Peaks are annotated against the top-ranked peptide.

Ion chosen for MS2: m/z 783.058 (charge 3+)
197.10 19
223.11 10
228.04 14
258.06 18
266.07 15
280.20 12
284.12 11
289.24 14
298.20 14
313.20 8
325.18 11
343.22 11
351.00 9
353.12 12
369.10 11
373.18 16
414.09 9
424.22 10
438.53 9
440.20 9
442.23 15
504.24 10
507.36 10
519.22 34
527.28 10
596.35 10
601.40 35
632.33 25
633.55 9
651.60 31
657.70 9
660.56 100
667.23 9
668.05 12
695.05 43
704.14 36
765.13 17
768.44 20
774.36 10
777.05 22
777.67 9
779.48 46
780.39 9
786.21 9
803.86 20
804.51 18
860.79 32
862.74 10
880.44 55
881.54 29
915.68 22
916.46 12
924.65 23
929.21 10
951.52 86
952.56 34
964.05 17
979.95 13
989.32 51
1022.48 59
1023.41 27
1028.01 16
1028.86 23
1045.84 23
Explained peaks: 373.18 y3 +PEK; 504.24 y4 +M; 768.44 y14^2; 803.86 y15^2 +A; 860.79 y16^2 +L; 924.65 y17^2 +Q; 989.32 y18^2 +E; 1045.84 y19^2 +L; 258.06 b3 +VGT; 774.36 y7-NH3; 1022.48 b10-H2O; 704.14 y13^2 or y6; 1023.41 b10-H2O 13C
Leading candidate: VGTLEQLAEVHGPPQSAEMPEK
Reliability: 0.90
Modified residues: none; Calculated monoisotopic mass: 2346.1526 Da; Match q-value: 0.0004; Neutral mass: 2346.152 Da; Residues whose order the peaks leave open: V1-T3, E9-E18, P20-K22

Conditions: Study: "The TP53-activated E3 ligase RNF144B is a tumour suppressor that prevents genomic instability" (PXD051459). Derived from Mus musculus. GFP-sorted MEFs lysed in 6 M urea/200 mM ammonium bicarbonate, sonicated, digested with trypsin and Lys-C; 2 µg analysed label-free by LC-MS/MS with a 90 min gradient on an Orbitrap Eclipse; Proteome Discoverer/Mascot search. Digestion was done with trypsin. Spectra from Orbitrap Eclipse, fragmentation method HCD. Fragment masses are of low resolution, good to about 0.5 m/z.